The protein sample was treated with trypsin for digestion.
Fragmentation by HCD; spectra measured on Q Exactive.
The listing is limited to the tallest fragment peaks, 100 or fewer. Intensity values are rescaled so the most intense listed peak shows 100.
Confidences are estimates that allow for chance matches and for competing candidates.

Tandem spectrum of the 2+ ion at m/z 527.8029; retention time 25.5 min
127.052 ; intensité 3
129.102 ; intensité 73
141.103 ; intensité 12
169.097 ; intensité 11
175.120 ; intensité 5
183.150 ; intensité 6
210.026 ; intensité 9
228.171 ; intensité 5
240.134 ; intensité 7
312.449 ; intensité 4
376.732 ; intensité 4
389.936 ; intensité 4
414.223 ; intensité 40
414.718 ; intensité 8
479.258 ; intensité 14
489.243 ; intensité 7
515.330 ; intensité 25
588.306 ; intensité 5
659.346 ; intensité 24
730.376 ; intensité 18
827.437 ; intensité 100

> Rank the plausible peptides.
KVPAAVQGER
ID confidence: firm, 99%

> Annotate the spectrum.
- 175.12: y1+
- 489.24: y4+
- 588.31: y5+
- 659.35: y6+
- 730.38: y7+
- 827.44: y8+
- 414.22: y8++
- 228.17: b2+
- 141.10: internal-PA-CO
- 169.10: internal-PA
- 240.13: internal-PAA

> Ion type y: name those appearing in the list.
y1, y4, y5, y6, y7 and y8.

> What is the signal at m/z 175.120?
Ion y1+ is the peak at m/z 175.120: the last residue (R), charge 1+.